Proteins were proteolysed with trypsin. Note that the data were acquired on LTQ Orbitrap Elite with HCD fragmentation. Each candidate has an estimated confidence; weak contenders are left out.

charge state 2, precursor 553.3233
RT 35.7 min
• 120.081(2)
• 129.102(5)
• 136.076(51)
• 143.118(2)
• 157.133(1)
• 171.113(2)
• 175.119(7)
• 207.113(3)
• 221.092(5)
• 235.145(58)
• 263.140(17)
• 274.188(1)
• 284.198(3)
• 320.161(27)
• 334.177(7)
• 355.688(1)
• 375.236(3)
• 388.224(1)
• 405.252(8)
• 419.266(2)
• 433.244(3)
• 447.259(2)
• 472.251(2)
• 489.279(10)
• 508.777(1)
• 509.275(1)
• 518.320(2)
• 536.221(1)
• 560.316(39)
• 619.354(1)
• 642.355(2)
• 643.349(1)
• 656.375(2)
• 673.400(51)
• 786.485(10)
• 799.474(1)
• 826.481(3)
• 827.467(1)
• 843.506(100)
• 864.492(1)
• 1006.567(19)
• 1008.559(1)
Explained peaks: imm. Y = 136.076; int(GL-CO) = 143.118; int(GL) = 171.113; y1 = 175.119; int(YG) = 221.092; a2 = 235.145; b2 = 263.140; y2 = 274.188; int(GLL) = 284.198; b3 = 320.161; int(YGL) = 334.177; y3 = 375.236; a4 = 405.252; b4 = 433.244; int(YGLL) = 447.259; y4-NH3 = 472.251; y4 = 489.279; y5 = 560.316; y6-NH3 = 656.375; y6 = 673.400; y7 = 786.485; y8-NH3 = 826.481; y8 = 843.506; y9 = 1006.567
Ranking: {"VYGLLANTVR": "confident, 99%"}
Modified residues: none
Formula: C50H84N14O14
Monoisotopic mass: 1104.6291 Da
Error: +2.6 ppm
Share of listed intensity explained: 93%
Bonds covered: 9 of 9
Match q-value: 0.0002
Order not fixed by the main ion series: none